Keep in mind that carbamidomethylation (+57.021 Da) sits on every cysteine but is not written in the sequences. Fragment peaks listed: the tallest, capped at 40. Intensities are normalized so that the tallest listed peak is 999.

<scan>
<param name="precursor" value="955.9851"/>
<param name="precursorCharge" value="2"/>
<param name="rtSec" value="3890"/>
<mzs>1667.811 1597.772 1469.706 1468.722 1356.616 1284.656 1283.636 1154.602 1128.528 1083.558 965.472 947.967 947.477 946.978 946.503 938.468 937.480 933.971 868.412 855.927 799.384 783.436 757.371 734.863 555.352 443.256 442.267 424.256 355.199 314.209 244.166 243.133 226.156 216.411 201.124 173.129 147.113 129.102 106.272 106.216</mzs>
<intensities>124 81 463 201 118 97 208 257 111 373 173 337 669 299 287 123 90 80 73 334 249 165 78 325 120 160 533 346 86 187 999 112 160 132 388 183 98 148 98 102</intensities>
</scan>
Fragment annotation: 147.113 (y_1 +K); 244.166 (y_2 +P); 442.267 (y_4 +PT); 555.352 (y_5 +L); 783.436 (y_7 +NN); 946.503 (y_8 +Y); 1083.558 (y_9 +H); 1154.602 (y_10 +A); 1283.636 (y_11 +E); 1468.722 (y_13 +GQ); 734.863 (y_13++); 1597.772 (y_14 +E); 799.384 (y_14++); 855.927 (y_15++ +L); 201.124 (b_2 +SL); 314.209 (b_3 +L); 443.256 (b_4 +E); 757.371 (b_7 +GQE); 965.472 (b_9 +AH); 1128.528 (b_10 +Y); 1356.616 (b_12 +NN); 1469.706 (b_13 +L); 1667.811 (b_15 +PT); 129.102 (y_1-H2O); 226.156 (y_2-H2O); 424.256 (y_4-H2O); 173.129 (a_2); 937.480 (a_9); 946.978 (p-H2O++); 947.477 (p-NH3++); 243.133 (int. LE)
Leading candidate: SLLEGQEAHYNNLPTPK
Estimated confidence: high
PTMs: none
Chemical formula: C84H131N23O28
Calculated mass: 1909.9534 Da
Share of listed intensity explained: 88%
Bond coverage: 12 of 16
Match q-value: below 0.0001
From protein: Keratin, type I cytoskeletal 19 (Krt19, P19001)
Location: 385-401
Observed mass: 1909.956 Da

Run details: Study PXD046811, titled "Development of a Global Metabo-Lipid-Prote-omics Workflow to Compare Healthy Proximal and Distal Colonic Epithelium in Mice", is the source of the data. Species of origin: Mus musculus. Sample conditions: genotype: wild type; health: healthy. Protease used: trypsin. The mass spectrometer used was Q Exactive HF-X, with HCD as the fragmentation method.